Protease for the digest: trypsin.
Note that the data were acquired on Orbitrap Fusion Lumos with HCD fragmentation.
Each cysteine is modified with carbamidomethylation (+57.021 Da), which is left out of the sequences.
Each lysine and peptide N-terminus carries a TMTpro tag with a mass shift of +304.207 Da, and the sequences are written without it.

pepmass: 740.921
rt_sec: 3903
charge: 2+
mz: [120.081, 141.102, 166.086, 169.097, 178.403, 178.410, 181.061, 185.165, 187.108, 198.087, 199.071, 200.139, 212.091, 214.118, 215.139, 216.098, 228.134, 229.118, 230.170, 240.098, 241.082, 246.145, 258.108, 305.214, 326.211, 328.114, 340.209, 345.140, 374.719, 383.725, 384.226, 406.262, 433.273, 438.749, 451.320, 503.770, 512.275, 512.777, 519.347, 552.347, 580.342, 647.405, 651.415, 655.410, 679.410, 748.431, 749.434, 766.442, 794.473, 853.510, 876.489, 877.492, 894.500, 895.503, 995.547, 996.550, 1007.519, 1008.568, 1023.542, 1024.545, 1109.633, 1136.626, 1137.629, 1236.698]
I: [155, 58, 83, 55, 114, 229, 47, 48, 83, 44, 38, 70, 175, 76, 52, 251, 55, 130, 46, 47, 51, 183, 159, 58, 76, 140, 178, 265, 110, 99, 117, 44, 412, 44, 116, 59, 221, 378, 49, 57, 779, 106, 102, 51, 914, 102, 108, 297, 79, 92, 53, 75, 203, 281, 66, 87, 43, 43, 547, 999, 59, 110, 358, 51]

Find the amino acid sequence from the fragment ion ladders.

In neutral form, the 2+ precursor at m/z 740.921 has a mass of 1479.827 Da.

b ladder, starting at 1.007 for a proton, read from the N-terminus:
b1 433.273: +432.266 = Q with the terminal +304.21
b2 580.342: +147.069 = F
b3 679.410: +99.068 = V
b4 766.442: +87.032 = S
b5 894.500: +128.058 = Q
b6 1023.542: +129.042 = E
b7 1136.626: +113.084 = L/I
Spacing between the final b ion and MH+ minus water: 326.20 = a stretch of undetermined residues

What the steps support is QFVSQEL{326.20}; they leave the rest open. Any L could be I.

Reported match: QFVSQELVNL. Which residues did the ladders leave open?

VNL weighs 326.195, for the gap of 326.20.
Calculated mass 1479.826 Da; observed 1479.827 Da.

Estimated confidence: 0.99
Peak labels: Imm-F 120.081; y2-H2O 228.134; y2-NH3 229.118; y2 246.145; cleaved tag 305.214; int(SQE) 345.140; b1 433.273; a2 552.347; b2 580.342; a3 651.415; b3 679.410; b4-H2O 748.431; b4 766.442; b5-H2O 876.489; b5 894.500; a6 995.547; b6 1023.542; b7 1136.626